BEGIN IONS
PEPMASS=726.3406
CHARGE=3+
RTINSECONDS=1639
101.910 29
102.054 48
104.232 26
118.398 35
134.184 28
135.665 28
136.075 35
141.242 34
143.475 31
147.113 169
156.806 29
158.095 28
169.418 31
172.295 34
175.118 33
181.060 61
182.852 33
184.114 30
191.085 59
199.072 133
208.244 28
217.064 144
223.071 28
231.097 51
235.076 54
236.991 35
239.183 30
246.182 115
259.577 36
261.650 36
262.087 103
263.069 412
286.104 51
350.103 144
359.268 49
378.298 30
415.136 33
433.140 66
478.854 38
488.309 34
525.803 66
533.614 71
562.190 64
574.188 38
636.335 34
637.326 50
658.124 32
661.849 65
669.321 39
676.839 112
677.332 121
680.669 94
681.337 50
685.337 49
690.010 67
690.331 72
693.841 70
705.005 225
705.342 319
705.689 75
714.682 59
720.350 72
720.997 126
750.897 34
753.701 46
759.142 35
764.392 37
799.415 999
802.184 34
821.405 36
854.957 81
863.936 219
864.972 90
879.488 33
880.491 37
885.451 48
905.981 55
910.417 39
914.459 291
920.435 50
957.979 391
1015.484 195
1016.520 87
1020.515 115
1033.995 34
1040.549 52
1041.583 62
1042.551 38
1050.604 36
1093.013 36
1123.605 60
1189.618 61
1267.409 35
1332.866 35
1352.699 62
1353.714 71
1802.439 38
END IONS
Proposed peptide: M(ox)DSTEPAYSEKRYDEIVK
Certainty: very strong
Other contenders: n/a
Mods: oxidation on M1; Elemental formula: C93H145N23O35S; Precursor error: +0.3 ppm; Cleavages seen: 11 of 17; From protein: Elongation factor 1-alpha 2 (EEF1A2, Q05639); Protein positions: 155-172; Protein's organism: Homo sapiens; Order taken from the database: A7-E10, K11-D14
Identified fragments:
immonium E	102.054
immonium Y	136.075
y1	147.113
b2-CH4SO	199.072
int. TE	231.097
a2	235.076
y2	246.182
b2	263.069
b3-CH4SO	286.104
b3	350.103
y3	359.268
b4-H2O	433.140
y4	488.309
y8^2	525.803
b5-H2O	562.190
y17^3	677.332
parent-CH4SO^3	705.005
parent-CH4SO^3 13C	705.342
parent-H2O^3	720.350
y12^2	750.897
y13^2	799.415
y14^2	863.936
y15^2	914.459
y16^2	957.979
y17^2	1015.484
y8	1050.604

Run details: The sample is from Homo sapiens. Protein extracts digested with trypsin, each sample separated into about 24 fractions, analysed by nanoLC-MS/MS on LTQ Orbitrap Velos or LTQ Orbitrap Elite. Proteins were cut into peptides with trypsin. Fragmentation method: HCD.